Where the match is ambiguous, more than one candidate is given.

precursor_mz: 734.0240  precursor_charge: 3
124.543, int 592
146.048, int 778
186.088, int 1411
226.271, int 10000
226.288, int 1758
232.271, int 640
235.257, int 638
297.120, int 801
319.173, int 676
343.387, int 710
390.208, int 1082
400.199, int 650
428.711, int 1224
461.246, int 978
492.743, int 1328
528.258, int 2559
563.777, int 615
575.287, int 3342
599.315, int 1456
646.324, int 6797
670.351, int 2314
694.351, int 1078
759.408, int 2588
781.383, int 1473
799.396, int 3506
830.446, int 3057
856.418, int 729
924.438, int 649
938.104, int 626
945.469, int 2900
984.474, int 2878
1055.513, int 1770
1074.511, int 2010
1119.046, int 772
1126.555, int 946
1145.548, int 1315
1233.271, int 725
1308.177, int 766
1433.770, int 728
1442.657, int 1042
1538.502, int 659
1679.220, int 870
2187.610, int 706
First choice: RAELEAEGQAAEDALANAASGR, 0.99
Mods: none; Elemental formula: C88H146N30O36; Error: -0.6 ppm; Share of listed intensity explained: 66%; Bonds covered: 15 of 21; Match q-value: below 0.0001; Protein: Glucose-6-phosphate 1-epimerase (CHLRE_05g234651v5, A0A2K3DSM7); Residues: 340-361; Taxon: Chlamydomonas reinhardtii; Residues whose order the peaks leave open: R1-E5, S20-R22
Explained peaks: 186.088 (internal-GQ) | 319.173 (y3) | 390.208 (y4) | 400.199 (b7++) | 428.711 (b8++) | 461.246 (y5) | 492.743 (b9++) | 528.258 (b10++) | 563.777 (b11++) | 575.287 (y6) | 599.315 (b5) | 646.324 (y7) | 670.351 (b6) | 759.408 (y8) | 781.383 (b7-H2O) | 799.396 (b7) | 830.446 (y9) | 856.418 (b8) | 945.469 (y10) | 984.474 (b9) | 1055.513 (b10) | 1074.511 (y11) | 1126.555 (b11) | 1145.548 (y12)

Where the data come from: Species in the dataset: Synechocystis sp. PCC 6803 and Chlamydomonas reinhardtii. Sample conditions: extract: co-immunoprecipitation eluate, in-gel trypsin digest. The protein sample was treated with trypsin for digestion. Fragmentation: HCD.